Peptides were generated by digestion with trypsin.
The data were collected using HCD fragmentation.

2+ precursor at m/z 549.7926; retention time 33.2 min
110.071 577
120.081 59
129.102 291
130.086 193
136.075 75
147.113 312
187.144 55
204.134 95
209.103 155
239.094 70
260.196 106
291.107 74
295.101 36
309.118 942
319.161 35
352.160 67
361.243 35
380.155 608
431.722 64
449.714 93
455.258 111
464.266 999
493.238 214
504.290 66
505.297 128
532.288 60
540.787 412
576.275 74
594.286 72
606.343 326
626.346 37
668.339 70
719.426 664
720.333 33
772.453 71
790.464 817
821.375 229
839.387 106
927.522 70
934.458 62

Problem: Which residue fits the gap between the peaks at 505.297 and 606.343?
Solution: The step is 101.046; threonine (T) has residue mass 101.048 and matches it.

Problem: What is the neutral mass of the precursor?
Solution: Mass (neutral) 1097.571 Da, computed as (m/z − 1.00728) × 2.

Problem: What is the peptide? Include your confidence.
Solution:
1. [Acetyl]-EHALTSGTIK (99%)

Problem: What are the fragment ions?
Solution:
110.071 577 imm H
120.081 59 unknown
129.102 291 y1-H2O
130.086 193 y1-NH3
136.075 75 unknown
147.113 312 y1
187.144 55 unknown
204.134 95 unknown
209.103 155 internal-HA
239.094 70 unknown
260.196 106 y2
291.107 74 b2-H2O
295.101 36 unknown
309.118 942 b2
319.161 35 unknown
352.160 67 a3
361.243 35 y3
380.155 608 b3
431.722 64 unknown
449.714 93 unknown
455.258 111 y9-H2O(2+)
464.266 999 y9(2+)
493.238 214 b4
504.290 66 unknown
505.297 128 y5
532.288 60 unknown
540.787 412 precursor-H2O(2+)
576.275 74 b5-H2O
594.286 72 b5
606.343 326 y6
626.346 37 unknown
668.339 70 unknown
719.426 664 y7
720.333 33 b7-H2O
772.453 71 y8-H2O
790.464 817 y8
821.375 229 b8-H2O
839.387 106 b8
927.522 70 y9
934.458 62 b9-H2O

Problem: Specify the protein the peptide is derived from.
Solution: Elongin-C (ELOC, Q15369), residues 34 to 43.

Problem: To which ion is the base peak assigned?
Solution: Assignment for m/z 464.266: y9(2+), i.e. the last 9 residues (HALTSGTIK), charge 2+.